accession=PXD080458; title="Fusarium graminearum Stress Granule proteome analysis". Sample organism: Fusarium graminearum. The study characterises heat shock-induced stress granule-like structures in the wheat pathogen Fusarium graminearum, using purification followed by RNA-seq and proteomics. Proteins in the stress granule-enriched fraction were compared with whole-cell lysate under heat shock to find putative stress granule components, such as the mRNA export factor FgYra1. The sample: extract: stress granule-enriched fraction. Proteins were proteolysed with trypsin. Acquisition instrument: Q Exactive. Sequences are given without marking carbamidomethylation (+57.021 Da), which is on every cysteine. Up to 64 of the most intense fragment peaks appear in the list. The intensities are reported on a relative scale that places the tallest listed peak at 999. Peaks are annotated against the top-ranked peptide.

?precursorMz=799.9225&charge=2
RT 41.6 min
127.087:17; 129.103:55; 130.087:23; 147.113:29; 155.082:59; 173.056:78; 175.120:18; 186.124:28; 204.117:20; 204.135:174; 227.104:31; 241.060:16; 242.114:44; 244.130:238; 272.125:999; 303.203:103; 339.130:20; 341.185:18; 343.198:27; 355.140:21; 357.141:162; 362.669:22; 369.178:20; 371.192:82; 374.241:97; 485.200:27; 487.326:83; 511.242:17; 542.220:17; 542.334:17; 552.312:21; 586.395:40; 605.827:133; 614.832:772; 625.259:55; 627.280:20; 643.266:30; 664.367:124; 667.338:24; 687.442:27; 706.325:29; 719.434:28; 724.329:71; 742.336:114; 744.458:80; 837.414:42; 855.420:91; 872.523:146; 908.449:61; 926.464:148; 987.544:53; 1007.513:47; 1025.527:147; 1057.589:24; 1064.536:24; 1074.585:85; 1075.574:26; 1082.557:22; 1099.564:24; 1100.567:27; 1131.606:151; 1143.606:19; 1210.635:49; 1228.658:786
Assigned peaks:
147.113 → y1
204.135 → y2
303.203 → y3
374.241 → y4
487.326 → y5
586.395 → y6
687.442 → y7
744.458 → y8
872.523 → y10
987.544 → y11
1074.585 → y12
1131.606 → y13
1228.658 → y14
614.832 → y14++
664.367 → y15++
173.056 → b2
272.125 → b3
371.192 → b4
129.103 → y1-H2O
130.087 → y1-NH3
186.124 → y2-H2O
1210.635 → y14-H2O
605.827 → y14-H2O++
244.130 → a3
343.198 → a4
127.087 → internal PG-CO
155.082 → internal PG
242.114 → internal PGS
341.185 → internal VPGS
357.141 → internal PGSD
485.200 → internal PGSDGA
Interpretation: DGVVPGSDGAGTVLAVGK (very strong)
Mods: none
Calculated mass: 1597.8312 Da
Error: -0.4 ppm
Protein: Enoyl reductase (ER) domain-containing protein (FUG_LOCUS323973, A0A2H3FW58)
Precursor neutral mass: 1597.830 Da